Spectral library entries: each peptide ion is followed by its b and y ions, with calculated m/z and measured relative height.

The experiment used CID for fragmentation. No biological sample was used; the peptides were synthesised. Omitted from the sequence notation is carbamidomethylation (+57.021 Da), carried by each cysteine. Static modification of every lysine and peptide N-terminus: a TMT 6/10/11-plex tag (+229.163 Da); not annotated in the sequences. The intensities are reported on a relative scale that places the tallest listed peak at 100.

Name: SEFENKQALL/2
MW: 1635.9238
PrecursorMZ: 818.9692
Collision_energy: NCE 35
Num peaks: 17
317.202 2 b1
446.245 7 b2
593.313 4 b3
597.332 8 b6++
660.872 4 y9++
661.361 46 b7++
696.880 63 b8++
722.356 9 b4
753.422 100 b9++
801.540 11 y5
836.399 3 b5
915.582 9 y6
1044.625 4 y7
1191.693 7 y8
1193.657 2 b6
1320.736 3 y9
1321.715 2 b7

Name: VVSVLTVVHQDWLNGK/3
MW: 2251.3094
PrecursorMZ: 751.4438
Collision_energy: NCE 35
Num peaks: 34
329.239 4 b1
376.276 9 y1
428.307 4 b2
433.297 21 y2
515.339 5 b3
545.298 2 y7++
547.340 52 y3
582.371 24 b9++
613.828 32 y8++
614.407 34 b4
646.400 54 b10++
660.424 39 y4
663.362 13 y9++
703.914 100 b11++
712.896 2 y10++
727.492 14 b5
763.420 2 y11++
796.954 48 b12++
819.962 2 y12++
828.539 17 b6
846.503 47 y5
853.496 33 b13++
869.496 3 y13++
910.517 38 b14++
913.012 5 y14++
927.608 14 b7
939.028 5 b15++
961.530 51 y6
962.546 30 y15++
1026.676 51 b8
1089.589 27 y7
1163.735 4 b9
1226.648 16 y8
1325.716 3 y9

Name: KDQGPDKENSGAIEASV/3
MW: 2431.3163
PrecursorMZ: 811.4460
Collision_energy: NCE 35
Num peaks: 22
351.731 92 b2++
415.760 12 b3++
444.271 8 b4++
550.311 100 b6++
587.428 4 b1
667.362 29 y11++
702.455 17 b2
728.940 8 b7++
793.461 17 b8++
830.514 4 b3
850.483 17 b9++
887.535 4 b4
893.999 8 b10++
922.509 12 b11++
923.455 8 y16++
958.028 79 b12++
1014.570 71 b13++
1079.091 67 b14++
1099.615 12 b6
1114.610 42 b15++
1158.126 4 b16++
1333.716 21 y11

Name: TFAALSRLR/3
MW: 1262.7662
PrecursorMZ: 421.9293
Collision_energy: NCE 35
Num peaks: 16
175.119 23 y1
222.656 1 y3++
266.172 5 y4++
358.232 5 y6++
444.304 2 y3
478.286 25 b2
488.793 100 b7++
531.336 37 y4
545.335 30 b8++
549.323 48 b3
620.361 68 b4
644.420 4 y5
715.457 2 y6
733.445 7 b5
786.494 1 y7
820.477 2 b6

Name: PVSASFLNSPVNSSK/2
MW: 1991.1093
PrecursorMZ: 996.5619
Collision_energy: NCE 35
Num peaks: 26
376.276 12 y1
426.291 23 b2
463.308 14 y2
513.323 28 b3
550.340 20 y3
584.361 30 b4
664.383 32 y4
671.393 39 b5
763.451 5 y5
818.461 43 b6
860.504 100 y6
931.545 63 b7
947.536 62 y7
1045.588 61 b8
1061.579 63 y8
1132.620 59 b9
1174.663 48 y9
1321.731 29 y10
1328.741 16 b11
1408.763 40 y11
1442.784 11 b12
1479.800 17 y12
1529.816 7 b13
1566.833 28 y13
1616.848 6 b14
1665.901 2 y14